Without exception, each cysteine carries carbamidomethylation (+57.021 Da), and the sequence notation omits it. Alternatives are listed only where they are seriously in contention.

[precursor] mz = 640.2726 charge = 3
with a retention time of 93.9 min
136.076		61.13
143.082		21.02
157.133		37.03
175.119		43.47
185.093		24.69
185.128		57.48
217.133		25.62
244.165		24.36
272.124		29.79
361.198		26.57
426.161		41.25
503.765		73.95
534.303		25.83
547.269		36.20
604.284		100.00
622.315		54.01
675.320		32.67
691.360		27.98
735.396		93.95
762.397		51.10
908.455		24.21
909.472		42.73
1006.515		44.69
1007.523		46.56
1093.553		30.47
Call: AAEINGEVDDDDAGGEWR (fairly high)
Elemental formula: C78H115N23O34
Explained intensity: 24%
Bond coverage: 6 of 17
Protein match: Unconventional myosin-XVIIIa (MYO18A, Q92614)
Protein positions: 1355-1372
Taxon: Homo sapiens
Assigned peaks: 175.119 = y1; 361.198 = y2; 604.284 = y5; 675.320 = y6; 143.082 = b2; 272.124 = b3

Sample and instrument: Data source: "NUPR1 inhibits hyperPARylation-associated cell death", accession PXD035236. The sample was obtained from Homo sapiens. The digesting enzyme was trypsin. MS2 spectra: HCD, acquired on Q Exactive Plus.